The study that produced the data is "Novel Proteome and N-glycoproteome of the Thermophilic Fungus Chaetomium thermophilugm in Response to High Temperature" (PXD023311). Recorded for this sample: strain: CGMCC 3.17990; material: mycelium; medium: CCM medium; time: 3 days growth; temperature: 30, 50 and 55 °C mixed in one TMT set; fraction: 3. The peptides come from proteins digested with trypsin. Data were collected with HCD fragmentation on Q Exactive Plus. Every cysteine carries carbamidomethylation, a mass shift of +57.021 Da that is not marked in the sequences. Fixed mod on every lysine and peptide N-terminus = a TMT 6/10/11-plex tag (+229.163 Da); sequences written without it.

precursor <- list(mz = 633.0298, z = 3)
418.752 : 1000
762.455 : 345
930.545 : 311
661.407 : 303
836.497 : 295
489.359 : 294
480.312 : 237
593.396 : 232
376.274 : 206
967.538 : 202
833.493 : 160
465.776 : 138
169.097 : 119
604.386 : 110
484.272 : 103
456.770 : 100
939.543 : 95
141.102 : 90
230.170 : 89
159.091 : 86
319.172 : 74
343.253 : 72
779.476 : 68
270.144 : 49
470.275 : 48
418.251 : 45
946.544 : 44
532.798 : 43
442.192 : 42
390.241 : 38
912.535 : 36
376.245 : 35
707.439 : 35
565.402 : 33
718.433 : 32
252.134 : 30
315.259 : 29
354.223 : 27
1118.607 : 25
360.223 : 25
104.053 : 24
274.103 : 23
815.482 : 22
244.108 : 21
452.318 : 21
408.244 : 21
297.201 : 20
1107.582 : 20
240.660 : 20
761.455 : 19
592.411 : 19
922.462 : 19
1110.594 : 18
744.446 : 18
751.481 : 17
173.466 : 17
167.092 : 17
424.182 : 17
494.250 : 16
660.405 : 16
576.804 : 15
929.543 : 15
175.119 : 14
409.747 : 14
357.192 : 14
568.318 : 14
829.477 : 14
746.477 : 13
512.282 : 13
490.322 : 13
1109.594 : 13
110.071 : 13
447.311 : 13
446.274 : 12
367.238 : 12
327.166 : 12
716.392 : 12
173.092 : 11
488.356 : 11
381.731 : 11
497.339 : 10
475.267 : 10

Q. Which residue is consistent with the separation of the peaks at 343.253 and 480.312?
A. Measured gap 137.059 versus residue mass 137.059: a match to histidine (H).

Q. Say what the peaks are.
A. 376.274 [y1], 489.359 [y2], 604.386 [y3], 661.407 [y4], 762.455 [y5], 381.731 [y5^2], 833.493 [y6], 930.545 [y7], 465.776 [y7^2], 1118.607 [y9], 343.253 [b1], 480.312 [b2], 240.660 [b2^2], 593.396 [b3], 297.201 [b3^2], 779.476 [b4], 390.241 [b4^2], 836.497 [b5], 418.752 [b5^2], 967.538 [b6], 484.272 [b6^2], 532.798 [b7^2], 568.318 [b8^2], 744.446 [y5-18], 815.482 [y6-18], 408.244 [y6-18^2], 912.535 [y7-18], 456.770 [y7-18^2], 409.747 [b5-18^2], 475.267 [b6-18^2], 315.259 [a1], 452.318 [a2], 565.402 [a3], 751.481 [a4], 939.543 [a6], 141.102 [internal PA-28], 169.097 [internal PA], 173.092 [internal AT], 244.108 [internal WG], 252.134 [internal PAT-18], 270.144 [internal PAT], 274.103 [internal TGD], 327.166 [internal PATG], 357.192 [internal LWG], 442.192 [internal PATGD], 494.250 [internal HLWG], 104.053 [M immonium], 110.071 [H immonium], 159.091 [W immonium], 230.170 [whole tag]

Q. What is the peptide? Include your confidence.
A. IHLWGMPATGDLK, almost certain